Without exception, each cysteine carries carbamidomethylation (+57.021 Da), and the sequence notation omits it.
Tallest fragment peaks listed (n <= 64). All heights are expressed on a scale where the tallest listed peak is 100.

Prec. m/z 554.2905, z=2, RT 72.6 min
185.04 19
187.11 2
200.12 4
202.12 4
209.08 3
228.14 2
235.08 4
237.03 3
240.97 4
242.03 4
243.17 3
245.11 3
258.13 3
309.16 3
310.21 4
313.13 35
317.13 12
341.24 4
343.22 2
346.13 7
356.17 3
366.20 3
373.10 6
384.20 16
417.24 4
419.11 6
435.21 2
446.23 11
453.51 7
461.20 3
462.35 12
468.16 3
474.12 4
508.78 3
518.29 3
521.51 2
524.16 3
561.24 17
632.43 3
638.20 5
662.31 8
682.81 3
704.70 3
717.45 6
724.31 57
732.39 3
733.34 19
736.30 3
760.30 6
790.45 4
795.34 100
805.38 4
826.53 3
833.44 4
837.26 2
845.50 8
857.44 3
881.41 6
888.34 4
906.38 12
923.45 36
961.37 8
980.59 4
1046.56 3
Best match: ALQAYDEGLK (almost certain)
Modifications: none; Elemental formula: C49H78N12O17; Precursor error: +5.1 ppm; Explained intensity: 63%; Bond coverage: 7 of 9; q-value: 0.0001; Protein match: Stress-induced protein 1 (CGC20_22930, Q4JHN0); Measured neutral mass: 1106.566 Da; Order taken from the database: A1-L2, G8-L9
Fragment annotation: [(185.04, "b2"), (313.13, "b3"), (317.13, "y3"), (356.17, "a4"), (366.20, "b4-H2O"), (384.20, "b4"), (446.23, "y4"), (462.35, "y8++"), (561.24, "y5"), (662.31, "b6"), (724.31, "y6"), (795.34, "y7"), (906.38, "y8-NH3"), (923.45, "y8"), (961.37, "b9")]

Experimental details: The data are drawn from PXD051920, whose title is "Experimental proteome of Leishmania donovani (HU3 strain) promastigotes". The sample under study is from Leishmania donovani. Conditions of this sample: strain: HU3; material: promastigote cells; time: mid-logarithmic growth phase; medium: RPMI with 10% fetal bovine serum and hemin. The digest was prepared with trypsin. The mass spectrometer was LTQ Orbitrap Velos. Fragment tolerance: 0.5 m/z.